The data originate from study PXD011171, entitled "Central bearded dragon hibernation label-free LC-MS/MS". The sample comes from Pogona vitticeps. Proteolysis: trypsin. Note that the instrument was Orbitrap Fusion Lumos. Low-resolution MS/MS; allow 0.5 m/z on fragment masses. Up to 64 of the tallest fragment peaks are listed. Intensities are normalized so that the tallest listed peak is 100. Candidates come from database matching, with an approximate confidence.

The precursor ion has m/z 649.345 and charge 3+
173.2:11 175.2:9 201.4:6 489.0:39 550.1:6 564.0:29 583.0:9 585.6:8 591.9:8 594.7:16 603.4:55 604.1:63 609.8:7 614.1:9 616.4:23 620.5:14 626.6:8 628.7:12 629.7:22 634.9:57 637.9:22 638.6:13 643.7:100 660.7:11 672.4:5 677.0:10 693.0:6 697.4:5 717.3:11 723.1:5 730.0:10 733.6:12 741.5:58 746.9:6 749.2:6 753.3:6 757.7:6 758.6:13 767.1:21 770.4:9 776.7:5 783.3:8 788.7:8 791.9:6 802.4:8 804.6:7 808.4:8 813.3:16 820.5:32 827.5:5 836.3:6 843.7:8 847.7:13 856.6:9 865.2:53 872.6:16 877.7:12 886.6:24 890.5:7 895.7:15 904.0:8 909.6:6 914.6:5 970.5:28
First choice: TVGRVIDNDRPEGSKFR
Assignment confidence: near certain, 99%
Bonds covered: 11 of 16
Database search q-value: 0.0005
Protein match: Cadherin-13 (CDH13, A0A6J0UAB1)
Location: 159-175
Fragment assignments: 175.2 (y1) | 820.5 (y7) | 489.0 (y8++) | 603.4 (y10++) | 717.3 (y12++) | 767.1 (y13++) | 583.0 (y15+++) | 201.4 (b2) | 626.6 (b6) | 741.5 (b7) | 970.5 (b9) | 677.0 (b12++) | 749.2 (b14++) | 813.3 (b15++) | 886.6 (b16++) | 877.7 (b16-H2O++) | 173.2 (a2) | 564.0 (b10++ or y14+++) | 643.7 (p-H2O+++)